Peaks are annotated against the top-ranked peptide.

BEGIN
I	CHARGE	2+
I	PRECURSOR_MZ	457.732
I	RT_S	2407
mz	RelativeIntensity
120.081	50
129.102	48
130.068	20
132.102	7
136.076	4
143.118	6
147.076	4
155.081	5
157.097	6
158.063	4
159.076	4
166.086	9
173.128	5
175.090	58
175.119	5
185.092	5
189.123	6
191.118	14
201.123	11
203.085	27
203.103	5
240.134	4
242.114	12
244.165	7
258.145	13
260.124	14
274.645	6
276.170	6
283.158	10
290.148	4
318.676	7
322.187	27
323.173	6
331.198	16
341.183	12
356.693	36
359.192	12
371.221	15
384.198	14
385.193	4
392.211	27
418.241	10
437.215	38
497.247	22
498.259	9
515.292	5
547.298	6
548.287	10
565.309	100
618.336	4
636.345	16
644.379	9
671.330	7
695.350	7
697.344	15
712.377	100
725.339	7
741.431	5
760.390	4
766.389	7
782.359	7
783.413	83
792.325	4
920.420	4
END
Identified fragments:
120.08 F immonium
166.09 y1+
175.09 a2+
203.09 b2+
274.65 y4-NH3++
276.17 internal-FK
283.16 y4++
322.19 y2+
356.69 y5++
392.21 y6++
437.22 y3+
547.30 y4-H2O+
548.29 y4-NH3+
565.31 y4+
695.35 y5-NH3+
712.38 y5+
766.39 y6-NH3+
783.41 y6+
Candidate: MAFKDRF [99%]
Mods: none
Molecular formula: C42H63N11O10S
Theoretical neutral mass: 913.4480 Da
Protein match: Dihydropyrimidinase-related protein 2 (DPYSL2, Q16555)
Residues: 168-174
Precursor neutral mass: 913.449 Da

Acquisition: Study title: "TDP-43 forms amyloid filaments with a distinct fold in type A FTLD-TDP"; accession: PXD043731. Species sampled: Homo sapiens. Digestion protease: chymotrypsin. The instrument was Orbitrap Eclipse, and the fragmentation method was HCD.